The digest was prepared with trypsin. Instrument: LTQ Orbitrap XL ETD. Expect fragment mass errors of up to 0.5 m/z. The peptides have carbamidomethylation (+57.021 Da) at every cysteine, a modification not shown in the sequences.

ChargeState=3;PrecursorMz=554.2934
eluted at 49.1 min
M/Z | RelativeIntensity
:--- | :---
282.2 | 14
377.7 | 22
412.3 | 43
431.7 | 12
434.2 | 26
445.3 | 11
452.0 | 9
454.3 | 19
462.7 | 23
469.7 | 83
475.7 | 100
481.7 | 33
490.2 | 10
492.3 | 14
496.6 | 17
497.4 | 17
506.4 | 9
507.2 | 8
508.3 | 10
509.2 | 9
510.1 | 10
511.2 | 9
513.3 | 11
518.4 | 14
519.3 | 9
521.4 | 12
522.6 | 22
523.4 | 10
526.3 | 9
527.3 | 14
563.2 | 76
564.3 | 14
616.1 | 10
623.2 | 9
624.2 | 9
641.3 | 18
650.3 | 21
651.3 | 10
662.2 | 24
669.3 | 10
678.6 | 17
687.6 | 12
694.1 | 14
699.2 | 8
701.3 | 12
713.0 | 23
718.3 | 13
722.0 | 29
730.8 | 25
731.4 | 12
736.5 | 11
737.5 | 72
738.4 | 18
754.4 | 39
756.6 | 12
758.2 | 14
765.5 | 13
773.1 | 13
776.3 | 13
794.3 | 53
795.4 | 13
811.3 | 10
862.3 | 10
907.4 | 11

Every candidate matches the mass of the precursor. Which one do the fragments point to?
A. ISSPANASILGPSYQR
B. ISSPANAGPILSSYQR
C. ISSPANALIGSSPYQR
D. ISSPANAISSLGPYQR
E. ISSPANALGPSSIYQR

ISSPANALIGSSPYQR, labeled C. b and y ion matches: 5 for A, 6 for B, 12 for C, 9 for D and 8 for E.

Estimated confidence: 99%
Marked peaks: 563.2: y4+, 650.3: y5+, 737.5: y6+, 794.3: y7+, 907.4: y8+, 687.6: y13++, 730.8: y14++, 641.3: b7+, 754.4: b8+, 377.7: b8++, 506.4: b11++, 776.3: y7-H2O+, 623.2: b7-H2O+, 564.3: y4+ iso1, 651.3: y5+ iso1, 738.4: y6+ iso1, 795.4: y7+ iso1